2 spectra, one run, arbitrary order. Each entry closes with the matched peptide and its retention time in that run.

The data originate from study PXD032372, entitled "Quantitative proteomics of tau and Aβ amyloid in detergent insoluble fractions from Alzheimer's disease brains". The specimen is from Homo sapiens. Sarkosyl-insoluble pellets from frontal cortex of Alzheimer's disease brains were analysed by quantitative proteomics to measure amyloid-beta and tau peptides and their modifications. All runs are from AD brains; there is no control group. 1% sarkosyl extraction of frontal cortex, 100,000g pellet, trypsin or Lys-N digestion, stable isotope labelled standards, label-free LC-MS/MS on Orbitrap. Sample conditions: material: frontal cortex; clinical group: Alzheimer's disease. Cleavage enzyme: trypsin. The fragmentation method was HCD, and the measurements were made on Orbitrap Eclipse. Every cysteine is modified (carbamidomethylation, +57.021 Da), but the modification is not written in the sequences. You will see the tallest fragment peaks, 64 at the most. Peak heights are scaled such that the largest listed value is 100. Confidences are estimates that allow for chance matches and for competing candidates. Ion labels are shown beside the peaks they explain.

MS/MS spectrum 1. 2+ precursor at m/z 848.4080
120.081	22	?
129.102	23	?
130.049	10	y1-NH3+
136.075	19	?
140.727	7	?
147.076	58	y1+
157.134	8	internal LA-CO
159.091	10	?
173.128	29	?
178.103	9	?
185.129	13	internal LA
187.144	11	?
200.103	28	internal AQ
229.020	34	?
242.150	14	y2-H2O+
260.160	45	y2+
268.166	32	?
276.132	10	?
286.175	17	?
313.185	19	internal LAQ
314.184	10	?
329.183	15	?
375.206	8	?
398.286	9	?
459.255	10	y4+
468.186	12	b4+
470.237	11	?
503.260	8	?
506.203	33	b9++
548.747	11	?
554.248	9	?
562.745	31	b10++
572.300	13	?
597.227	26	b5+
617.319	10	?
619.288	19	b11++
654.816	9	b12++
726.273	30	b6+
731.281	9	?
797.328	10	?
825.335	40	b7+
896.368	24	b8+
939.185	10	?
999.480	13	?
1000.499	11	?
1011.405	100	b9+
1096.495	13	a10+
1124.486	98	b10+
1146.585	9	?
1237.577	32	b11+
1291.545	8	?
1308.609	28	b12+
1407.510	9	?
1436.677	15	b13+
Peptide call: SNHEEEVADLLAQIQ
Confidence: firm
Not ruled out: none in contention
Eluted at 93.8 min

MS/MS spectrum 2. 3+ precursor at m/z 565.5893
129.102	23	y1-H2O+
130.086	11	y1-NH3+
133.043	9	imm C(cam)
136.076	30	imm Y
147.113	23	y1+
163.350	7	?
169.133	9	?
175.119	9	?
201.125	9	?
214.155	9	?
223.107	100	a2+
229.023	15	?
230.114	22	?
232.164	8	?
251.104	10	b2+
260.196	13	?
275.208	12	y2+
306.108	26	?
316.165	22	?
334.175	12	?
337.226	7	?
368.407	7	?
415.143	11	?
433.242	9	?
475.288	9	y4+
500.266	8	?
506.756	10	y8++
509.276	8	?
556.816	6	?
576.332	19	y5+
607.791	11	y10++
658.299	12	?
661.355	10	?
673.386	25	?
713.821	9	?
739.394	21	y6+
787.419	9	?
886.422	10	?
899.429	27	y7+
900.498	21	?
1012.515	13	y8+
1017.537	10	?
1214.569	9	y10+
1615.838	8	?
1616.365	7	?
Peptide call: SYETSDLCYTAEKK
Confidence: firm
Not ruled out: none in contention
Eluted at 38.6 min